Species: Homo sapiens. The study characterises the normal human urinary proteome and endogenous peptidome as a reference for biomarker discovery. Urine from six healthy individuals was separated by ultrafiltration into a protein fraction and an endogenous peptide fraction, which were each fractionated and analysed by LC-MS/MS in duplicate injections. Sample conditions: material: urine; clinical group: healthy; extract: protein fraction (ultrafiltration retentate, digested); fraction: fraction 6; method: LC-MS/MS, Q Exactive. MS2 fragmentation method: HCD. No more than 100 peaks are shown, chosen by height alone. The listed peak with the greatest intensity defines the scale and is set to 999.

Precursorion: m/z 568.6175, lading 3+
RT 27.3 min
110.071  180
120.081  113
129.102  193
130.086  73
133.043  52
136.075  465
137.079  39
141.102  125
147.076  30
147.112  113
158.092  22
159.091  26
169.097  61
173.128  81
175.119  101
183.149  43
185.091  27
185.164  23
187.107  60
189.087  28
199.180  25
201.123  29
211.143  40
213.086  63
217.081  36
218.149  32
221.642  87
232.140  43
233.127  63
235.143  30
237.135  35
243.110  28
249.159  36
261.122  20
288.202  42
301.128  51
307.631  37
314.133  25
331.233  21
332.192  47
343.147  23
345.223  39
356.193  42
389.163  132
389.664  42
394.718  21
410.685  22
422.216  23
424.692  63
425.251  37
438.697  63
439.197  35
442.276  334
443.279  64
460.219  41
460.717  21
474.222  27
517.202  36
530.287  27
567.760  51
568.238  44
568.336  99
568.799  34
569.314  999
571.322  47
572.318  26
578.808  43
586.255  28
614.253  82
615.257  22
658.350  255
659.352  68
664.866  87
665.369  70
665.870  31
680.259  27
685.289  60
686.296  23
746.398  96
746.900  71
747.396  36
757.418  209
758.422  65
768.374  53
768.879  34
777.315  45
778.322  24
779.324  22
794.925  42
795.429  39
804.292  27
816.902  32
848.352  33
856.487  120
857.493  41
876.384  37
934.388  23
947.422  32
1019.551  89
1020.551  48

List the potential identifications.
APDTYHYVVSEPLGR
Certainty: firm, 99%
Other possibilities: none

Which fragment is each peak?
* 110.071 = Imm-H
* 136.075 = Imm-Y
* 137.079 = Imm-Y 13C
* 141.102 = a2
* 158.092 = y1-NH3
* 169.097 = b2
* 175.119 = y1
* 183.149 = int PL-CO
* 185.091 = int PD-CO
* 187.107 = int VS
* 189.087 = int DT-CO
* 211.143 = int PL
* 213.086 = int PD
* 217.081 = int DT
* 221.642 = y4 2+
* 232.140 = y2
* 301.128 = int YH
* 314.133 = int PDT
* 343.147 = b6 2+
* 345.223 = y3
* 425.251 = y4-NH3
* 442.276 = y4
* 443.279 = y4 13C
* 517.202 = int DTYH
* 571.322 = y5
* 578.808 = y10 2+
* 614.253 = int PDTYH
* 615.257 = int PDTYH 13C
* 658.350 = y6
* 659.352 = y6 13C
* 685.289 = b6
* 686.296 = b6 13C
* 757.418 = y7
* 758.422 = y7 13C
* 768.374 = y13 2+
* 768.879 = y13 2+ 13C
* 777.315 = int PDTYHY
* 778.322 = int PDTYHY 13C
* 779.324 = int PDTYHY 13C2
* 816.902 = y14 2+
* 848.352 = b7
* 856.487 = y8
* 857.493 = y8 13C
* 947.422 = b8
* 1019.551 = y9
* 1020.551 = y9 13C

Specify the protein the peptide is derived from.
Deoxyribonuclease-1 (DNASE1, P24855), residues 81 to 95.

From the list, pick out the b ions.
b2, b6, b7 and b8.

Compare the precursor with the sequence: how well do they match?
The m/z calculates to 568.6178, so the error is -0.5 ppm.

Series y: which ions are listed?
y1, y2, y3, y4, y5, y6, y7, y8, y9, y10, y13 and y14.